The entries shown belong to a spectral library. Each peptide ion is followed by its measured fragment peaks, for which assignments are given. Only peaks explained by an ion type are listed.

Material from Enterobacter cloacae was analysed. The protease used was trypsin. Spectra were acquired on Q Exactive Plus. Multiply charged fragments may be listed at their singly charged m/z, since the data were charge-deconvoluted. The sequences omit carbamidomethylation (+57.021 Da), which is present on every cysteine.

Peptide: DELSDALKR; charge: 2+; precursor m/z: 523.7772
84.045 [13.69] = imm. E-H2O | 84.082 [19.09] = imm. K-NH3 | 86.097 [100.00] = imm. L/I | 88.040 [6.44] = a1 | 102.056 [9.73] = imm. E | 112.088 [4.42] = imm. R-NH3 | 175.120 [34.50] = y1 | 217.083 [31.43] = a2 | 245.078 [48.99] = b2 | 303.212 [4.66] = y2
345.204 [8.03] = y6^2 | 358.164 [4.26] = b3 | 487.339 [13.45] = y4 | 602.365 [16.30] = y5 | 689.397 [63.93] = y6 | 802.482 [55.39] = y7
Assignment confidence: 99%